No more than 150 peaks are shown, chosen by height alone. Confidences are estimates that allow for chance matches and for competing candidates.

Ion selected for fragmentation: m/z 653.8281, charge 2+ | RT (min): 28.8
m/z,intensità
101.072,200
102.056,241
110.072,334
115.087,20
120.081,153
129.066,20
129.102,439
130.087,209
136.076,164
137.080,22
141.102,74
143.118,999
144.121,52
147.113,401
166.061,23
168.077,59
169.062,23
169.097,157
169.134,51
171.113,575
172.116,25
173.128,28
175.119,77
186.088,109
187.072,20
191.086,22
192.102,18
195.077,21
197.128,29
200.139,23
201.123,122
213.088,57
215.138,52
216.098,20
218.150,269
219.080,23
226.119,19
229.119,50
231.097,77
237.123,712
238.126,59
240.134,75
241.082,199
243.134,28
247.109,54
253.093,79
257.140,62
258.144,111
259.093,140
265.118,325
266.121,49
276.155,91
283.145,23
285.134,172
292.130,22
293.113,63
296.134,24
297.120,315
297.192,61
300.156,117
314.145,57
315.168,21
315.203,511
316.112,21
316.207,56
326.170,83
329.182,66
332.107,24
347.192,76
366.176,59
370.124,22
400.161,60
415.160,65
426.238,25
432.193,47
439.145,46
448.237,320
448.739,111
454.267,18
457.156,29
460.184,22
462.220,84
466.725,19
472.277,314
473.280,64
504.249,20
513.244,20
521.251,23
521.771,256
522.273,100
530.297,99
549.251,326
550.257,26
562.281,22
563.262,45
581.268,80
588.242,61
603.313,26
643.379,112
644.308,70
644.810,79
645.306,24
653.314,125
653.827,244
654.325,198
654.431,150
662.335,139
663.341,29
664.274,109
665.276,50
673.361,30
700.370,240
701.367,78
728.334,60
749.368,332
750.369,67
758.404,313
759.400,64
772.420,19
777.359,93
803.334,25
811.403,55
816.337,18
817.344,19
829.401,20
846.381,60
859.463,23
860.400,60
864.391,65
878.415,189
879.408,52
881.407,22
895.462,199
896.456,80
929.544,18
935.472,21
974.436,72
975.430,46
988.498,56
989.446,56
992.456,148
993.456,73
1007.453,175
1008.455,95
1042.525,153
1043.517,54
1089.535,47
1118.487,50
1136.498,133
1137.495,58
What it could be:
* TYFHDISQPAK: 0.99
PTMs: none
Formula: C60H87N15O18
Theoretical neutral mass: 1305.6354 Da
Precursor error: +4.8 ppm
Explained intensity: 51%
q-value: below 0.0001
Protein match: Fic family protein (MXAN_2985, Q1D829)
Protein positions: 194-204
Order taken from the database: T1-Y2
Peak assignments:
101.07 → Imm-Q
110.07 → Imm-H
120.08 → Imm-F
129.10 → y1-H2O
130.09 → y1-NH3
136.08 → Imm-Y
137.08 → Imm-Y isotope
141.10 → int(PA-CO)
147.11 → y1
169.10 → int(PA)
200.14 → y2-H2O
201.12 → y2-NH3
216.10 → int(SQ)
218.15 → y2
226.12 → int(QP)
229.12 → int(DI)
237.12 → a2
238.13 → a2 isotope
247.11 → b2-H2O
253.09 → int(HD)
257.14 → y5-NH3++
265.12 → b2
266.12 → b2 isotope
285.13 → int(FH)
297.19 → y3-H2O
315.20 → y3
316.21 → y3 isotope
329.18 → int(ISQ)
366.18 → int(HDI)
400.16 → int(FHD)
426.24 → y4-NH3
448.24 → y8++
448.74 → y8++ isotope
513.24 → int(FHDI)
521.25 → a4
521.77 → y9++
522.27 → y9++ isotope
530.30 → y5
549.25 → b4
550.26 → b4 isotope
643.38 → y6
653.83 → precursor++
654.33 → precursor++ isotope
664.27 → b5
665.28 → b5 isotope
758.40 → y7
777.36 → b6
846.38 → b7-H2O
864.39 → b7
895.46 → y8
974.44 → b8-H2O
975.43 → b8-H2O isotope
992.46 → b8
993.46 → b8 isotope
1042.53 → y9
Probably co-isolated: GLEEESLSDEAK, charge 2, m/z 653.80; its peaks: b2 171.11, b3 300.16, y3 347.19, y4 462.22, y6 662.34, y7 749.37, y8 878.42, y9 1007.45, y10 1136.50

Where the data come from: Source species: Myxococcus xanthus DK 1622. Recorded for this sample: strain: DK1622 derivative. Proteins were digested with trypsin. These spectra were measured on Q Exactive.